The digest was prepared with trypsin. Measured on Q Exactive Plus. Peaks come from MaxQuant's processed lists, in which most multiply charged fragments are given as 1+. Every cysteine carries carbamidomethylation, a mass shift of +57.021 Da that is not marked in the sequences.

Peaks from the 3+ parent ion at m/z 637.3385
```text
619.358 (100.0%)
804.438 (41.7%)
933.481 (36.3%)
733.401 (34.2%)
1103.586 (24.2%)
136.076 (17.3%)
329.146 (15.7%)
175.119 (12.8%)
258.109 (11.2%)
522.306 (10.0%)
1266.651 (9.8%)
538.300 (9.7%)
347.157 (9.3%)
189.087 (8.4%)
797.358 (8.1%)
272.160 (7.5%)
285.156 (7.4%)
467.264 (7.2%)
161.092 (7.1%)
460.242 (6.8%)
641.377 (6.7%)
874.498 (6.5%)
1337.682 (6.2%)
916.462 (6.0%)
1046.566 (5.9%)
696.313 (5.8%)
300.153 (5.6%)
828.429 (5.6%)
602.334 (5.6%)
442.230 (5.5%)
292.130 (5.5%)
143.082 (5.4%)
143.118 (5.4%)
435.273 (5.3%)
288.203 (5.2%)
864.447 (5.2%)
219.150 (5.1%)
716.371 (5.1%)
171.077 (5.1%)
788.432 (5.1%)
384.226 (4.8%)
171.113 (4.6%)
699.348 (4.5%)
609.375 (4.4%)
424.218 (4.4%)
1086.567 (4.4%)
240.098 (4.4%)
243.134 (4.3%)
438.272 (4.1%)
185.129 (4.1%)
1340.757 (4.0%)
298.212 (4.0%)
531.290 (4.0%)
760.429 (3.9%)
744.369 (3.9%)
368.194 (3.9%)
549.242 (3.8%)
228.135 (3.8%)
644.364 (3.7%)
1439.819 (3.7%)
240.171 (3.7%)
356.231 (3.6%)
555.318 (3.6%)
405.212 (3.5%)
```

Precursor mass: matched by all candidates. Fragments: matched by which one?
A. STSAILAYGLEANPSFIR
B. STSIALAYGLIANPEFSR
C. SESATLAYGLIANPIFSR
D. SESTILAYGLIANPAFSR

Choice A, STSAILAYGLEANPSFIR.

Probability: 99%
Ions assigned: y5 = 619.36, y7 = 804.44, y8 = 933.48, y6 = 733.40, y10 = 1103.59, immonium Y = 136.08, b4-H2O = 329.15, y1 = 175.12, b3-H2O = 258.11, y4 = 522.31, y11 = 1266.65, b4 = 347.16, b2 = 189.09, int SAI = 272.16, a2 = 161.09, b5 = 460.24, y12 = 1337.68, y8-NH3 = 916.46, y9 = 1046.57, int GLE = 300.15, y5-NH3 = 602.33, b5-H2O = 442.23, int AYG = 292.13, int GL-CO = 143.12, y3 = 435.27, y2 = 288.20, b9 = 864.45, y6-NH3 = 716.37, b2-H2O = 171.08, int GL = 171.11, y10-NH3 = 1086.57, int LE = 243.13, int AI = 185.13, int AIL = 298.21, b7 = 644.36, b6-H2O = 555.32, int LAYG = 405.21